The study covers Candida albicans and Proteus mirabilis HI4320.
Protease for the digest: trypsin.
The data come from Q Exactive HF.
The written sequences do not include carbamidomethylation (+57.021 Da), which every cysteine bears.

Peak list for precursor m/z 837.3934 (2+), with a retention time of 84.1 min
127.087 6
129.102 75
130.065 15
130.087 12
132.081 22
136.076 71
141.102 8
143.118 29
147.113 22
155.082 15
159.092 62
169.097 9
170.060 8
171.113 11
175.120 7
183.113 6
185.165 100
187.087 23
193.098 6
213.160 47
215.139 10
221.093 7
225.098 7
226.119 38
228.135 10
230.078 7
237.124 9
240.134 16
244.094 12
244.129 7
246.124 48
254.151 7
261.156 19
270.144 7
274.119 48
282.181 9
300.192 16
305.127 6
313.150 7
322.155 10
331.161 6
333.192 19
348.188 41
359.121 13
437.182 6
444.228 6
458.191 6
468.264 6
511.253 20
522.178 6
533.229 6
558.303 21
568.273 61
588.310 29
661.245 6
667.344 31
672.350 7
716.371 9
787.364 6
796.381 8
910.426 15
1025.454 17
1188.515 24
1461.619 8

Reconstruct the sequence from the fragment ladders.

Precursor neutral mass is 1672.772 Da (m/z 837.3934, charge state 2+).

y series (read from the C-terminus; start 19.018, water plus a proton):
y1 147.113: +128.095 = K
y2 261.156: +114.043 = N
y3 348.188: +87.032 = S
y4 511.253: +163.065 = Y
y5 568.273: +57.020 = G
y6 667.344: +99.071 = V
y7 796.381: +129.037 = E
y8 910.426: +114.045 = N
y9 1025.454: +115.028 = D
y10 1188.515: +163.061 = Y
y12 1461.619: +273.104 = a gap (could be C(+57.02) + L/I, or S + W, in either order)
From the last y ion to the intact peptide (MH+): 212.16 = a gap (could be L/I + V, in either order)

b-ion series, N-terminus onward, starting at 1.007 (a proton):
b2 213.160: +212.153 = a gap (could be L/I + V, in either order)
b3 300.192: +87.032 = S

Across the two ladders, b 300.192 to the complement of y 1188.515: 186.08 = W

What the steps support is [212.153 Da]SWYDNEVGYSNK; they leave the rest open.

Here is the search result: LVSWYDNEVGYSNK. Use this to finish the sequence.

- LV: calculated 212.152, observed 212.153
Peptide mass: 1672.773 Da (calculated).

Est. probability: 99%
Fragment assignments:
147.113 y1
261.156 y2
348.188 y3
511.253 y4
568.273 y5
667.344 y6
796.381 y7
910.426 y8
1025.454 y9
1188.515 y10
1461.619 y12
213.160 b2
300.192 b3
129.102 y1-H2O
130.087 y1-NH3
244.129 y2-NH3
331.161 y3-NH3
282.181 b3-H2O
468.264 b4-H2O
185.165 a2
193.098 int(GY-CO)
221.093 int(GY)
230.078 int(DN)
244.094 int(NE)
246.124 int(SW-CO)
274.119 int(SW)
359.121 int(DNE)
437.182 int(SWY)
458.191 int(DNEV)
136.076 Y immonium
159.092 W immonium